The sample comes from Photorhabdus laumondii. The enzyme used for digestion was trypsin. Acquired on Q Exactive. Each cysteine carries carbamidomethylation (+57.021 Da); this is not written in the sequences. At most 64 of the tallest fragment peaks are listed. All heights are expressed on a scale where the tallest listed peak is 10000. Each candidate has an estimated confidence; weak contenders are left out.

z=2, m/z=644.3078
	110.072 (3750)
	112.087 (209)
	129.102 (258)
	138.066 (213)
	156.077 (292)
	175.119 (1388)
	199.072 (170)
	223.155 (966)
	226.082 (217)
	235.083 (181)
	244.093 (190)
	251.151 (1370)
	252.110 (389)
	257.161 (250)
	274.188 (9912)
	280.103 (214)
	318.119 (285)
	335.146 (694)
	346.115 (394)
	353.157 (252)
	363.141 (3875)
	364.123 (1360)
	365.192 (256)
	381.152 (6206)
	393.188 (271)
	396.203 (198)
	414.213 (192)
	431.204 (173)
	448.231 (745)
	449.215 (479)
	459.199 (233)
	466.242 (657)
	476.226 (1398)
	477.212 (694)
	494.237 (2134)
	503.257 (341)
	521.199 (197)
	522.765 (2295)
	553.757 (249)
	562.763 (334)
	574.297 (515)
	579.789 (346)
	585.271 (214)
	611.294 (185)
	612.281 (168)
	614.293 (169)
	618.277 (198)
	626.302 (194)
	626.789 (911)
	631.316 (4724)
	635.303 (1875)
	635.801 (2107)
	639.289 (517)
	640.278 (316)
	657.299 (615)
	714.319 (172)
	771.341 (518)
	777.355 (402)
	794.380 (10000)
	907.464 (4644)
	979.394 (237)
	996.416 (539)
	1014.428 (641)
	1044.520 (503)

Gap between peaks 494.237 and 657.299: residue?
Taking the difference yields 163.062, in agreement with tyrosine (Y), residue mass 163.063.

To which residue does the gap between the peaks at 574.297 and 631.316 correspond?
The difference is 57.019, which corresponds to glycine (G), residue mass 57.021.

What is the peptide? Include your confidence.
1. ENHLYGANDVR (99%)

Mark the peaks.
110.072 (H immonium) | 112.087 (R-NH3 immonium) | 175.119 (y_1) | 223.155 (int. HL-CO) | 226.082 (b_2-H2O) | 244.093 (b_2) | 251.151 (int. HL) | 252.110 (int. NH) | 257.161 (y_2-NH3) | 274.188 (y_2) | 353.157 (a_3) | 363.141 (b_3-H2O) | 364.123 (b_3-NH3) | 365.192 (int. NHL) | 381.152 (b_3) | 414.213 (int. HLY) | 466.242 (a_4) | 476.226 (b_4-H2O) | 477.212 (b_4-NH3) | 494.237 (b_4) | 503.257 (y_4) | 522.765 (y_9²⁺) | 574.297 (y_5) | 579.789 (y_10²⁺) | 614.293 (y_6-NH3) | 631.316 (y_6) | 635.303 (precursor-H2O²⁺) | 635.801 (precursor-NH3²⁺) | 639.289 (b_5-H2O) | 640.278 (b_5-NH3) | 657.299 (b_5) | 714.319 (b_6) | 777.355 (y_7-NH3) | 794.380 (y_7) | 907.464 (y_8) | 996.416 (b_9-H2O) | 1014.428 (b_9) | 1044.520 (y_9)

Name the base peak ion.
The annotation at m/z 794.380 is y_7, which stands for the last 7 residues (YGANDVR), charge 1+.

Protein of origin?
Glutathione hydrolase proenzyme (ggt, A0A6L9JMZ4), residues 567 to 577.